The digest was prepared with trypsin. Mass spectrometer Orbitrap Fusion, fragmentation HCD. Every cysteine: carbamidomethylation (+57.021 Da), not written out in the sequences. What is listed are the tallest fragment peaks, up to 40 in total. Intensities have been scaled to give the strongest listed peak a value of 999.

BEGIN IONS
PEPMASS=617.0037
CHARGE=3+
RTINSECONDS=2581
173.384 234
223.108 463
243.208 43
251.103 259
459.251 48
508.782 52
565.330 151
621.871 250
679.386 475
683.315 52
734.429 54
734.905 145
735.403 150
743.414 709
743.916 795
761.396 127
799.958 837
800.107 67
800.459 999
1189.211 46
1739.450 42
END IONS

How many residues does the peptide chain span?
Peptide length = 16 residues.

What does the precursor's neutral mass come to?
The value is 1847.989 Da, the product of (m/z − 1.00728) and 3.

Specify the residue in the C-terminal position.
Arginine, R.

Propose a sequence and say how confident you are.
SYLQDLLVRPFQ(deam)GVGR
Estimated probability: 85%

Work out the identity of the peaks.
y14++ isotope	800.459
y14++	799.958
y13++ isotope	743.916
y13++	743.414
y12++	679.386
a2+	223.108
b2+	251.103
y11++	621.871
y10++	565.330
y13-NH3++ isotope	735.403
y13-NH3++	734.905
y7+	761.396
y9++	508.782
y8++	459.251

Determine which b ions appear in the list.
b2.

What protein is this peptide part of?
SEC-C motif protein (FEAC_18260, A0A0D8FU32), residues 411 to 426.

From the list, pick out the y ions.
y7, y8, y9, y10, y11, y12, y13 and y14.

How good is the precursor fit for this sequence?
The computed m/z is 617.0037; the error is therefore -0.1 ppm.